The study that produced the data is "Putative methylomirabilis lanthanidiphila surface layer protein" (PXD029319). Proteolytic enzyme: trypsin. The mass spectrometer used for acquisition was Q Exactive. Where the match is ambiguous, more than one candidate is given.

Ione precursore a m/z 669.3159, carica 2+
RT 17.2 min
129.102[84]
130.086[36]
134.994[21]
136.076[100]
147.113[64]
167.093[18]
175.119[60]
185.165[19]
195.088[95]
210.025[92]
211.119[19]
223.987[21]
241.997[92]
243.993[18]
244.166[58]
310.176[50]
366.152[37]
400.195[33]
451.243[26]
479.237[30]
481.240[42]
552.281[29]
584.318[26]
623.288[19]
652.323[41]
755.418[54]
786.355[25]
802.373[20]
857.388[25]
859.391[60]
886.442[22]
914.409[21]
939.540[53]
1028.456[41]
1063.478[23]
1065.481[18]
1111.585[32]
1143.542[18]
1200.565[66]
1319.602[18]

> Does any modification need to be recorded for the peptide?
None to report.

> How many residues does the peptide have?
Its length is 13 residues.

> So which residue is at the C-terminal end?
Lysine [K].

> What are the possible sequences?
HGGNIGSFSGNYK
Estimated confidence: 99%

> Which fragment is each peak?
136.076 Y immonium
195.088 b2+
129.102 y1-H2O+
1200.565 y12+
147.113 y1+
859.391 y8+
310.176 y2+
481.240 y4+
1028.456 b11+
366.152 b4+
130.086 y1-NH3+
479.237 b5+
451.243 a5+
857.388 b9+
914.409 b10+
802.373 y7+
623.288 b7+
1143.542 y11+
167.093 a2+

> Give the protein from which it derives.
Nitrate reductase (narZ_1, A0A564ZH70), residues 573 to 585.

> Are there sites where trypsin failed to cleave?
No missed cleavages.